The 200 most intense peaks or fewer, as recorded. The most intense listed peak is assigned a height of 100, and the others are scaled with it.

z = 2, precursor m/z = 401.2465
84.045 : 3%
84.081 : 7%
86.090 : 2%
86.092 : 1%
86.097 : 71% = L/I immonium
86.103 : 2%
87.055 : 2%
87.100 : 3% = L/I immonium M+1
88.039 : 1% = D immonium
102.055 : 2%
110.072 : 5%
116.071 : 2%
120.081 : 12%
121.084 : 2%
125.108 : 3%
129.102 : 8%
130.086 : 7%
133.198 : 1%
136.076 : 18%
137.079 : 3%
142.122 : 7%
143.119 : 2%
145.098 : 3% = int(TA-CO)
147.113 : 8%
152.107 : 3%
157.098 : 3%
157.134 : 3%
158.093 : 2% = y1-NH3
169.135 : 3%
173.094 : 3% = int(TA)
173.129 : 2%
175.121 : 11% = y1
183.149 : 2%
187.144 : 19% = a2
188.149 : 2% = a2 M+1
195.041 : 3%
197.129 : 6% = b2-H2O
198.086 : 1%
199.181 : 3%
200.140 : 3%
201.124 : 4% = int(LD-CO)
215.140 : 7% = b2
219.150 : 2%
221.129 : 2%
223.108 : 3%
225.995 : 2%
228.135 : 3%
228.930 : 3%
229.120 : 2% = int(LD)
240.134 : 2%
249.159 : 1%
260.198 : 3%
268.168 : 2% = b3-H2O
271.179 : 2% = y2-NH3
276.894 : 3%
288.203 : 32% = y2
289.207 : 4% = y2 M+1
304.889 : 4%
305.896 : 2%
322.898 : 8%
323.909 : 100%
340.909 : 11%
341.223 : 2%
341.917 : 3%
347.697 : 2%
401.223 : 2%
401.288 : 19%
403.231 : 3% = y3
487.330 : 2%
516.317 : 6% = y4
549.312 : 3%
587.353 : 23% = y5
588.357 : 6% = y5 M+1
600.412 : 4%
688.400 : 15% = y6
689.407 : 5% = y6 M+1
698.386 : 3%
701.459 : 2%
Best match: LTALDIR
Est. probability: 99%
Modifications: none; Molecular formula: C35H64N10O11; Bond coverage: 6 of 6; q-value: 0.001; Measured neutral mass: 800.478 Da; Order taken from the database: none

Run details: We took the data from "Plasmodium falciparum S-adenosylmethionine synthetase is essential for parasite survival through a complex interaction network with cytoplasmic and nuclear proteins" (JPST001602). Sample conditions: organism: Plasmodium falciparum; strain: NF54; extract: streptavidin pull-down of biotinylated proteins; method: nanoLC-MS/MS Orbitrap Exploris 480 DDA positive mode. Digestion enzyme: trypsin. Fragmentation was done with HCD.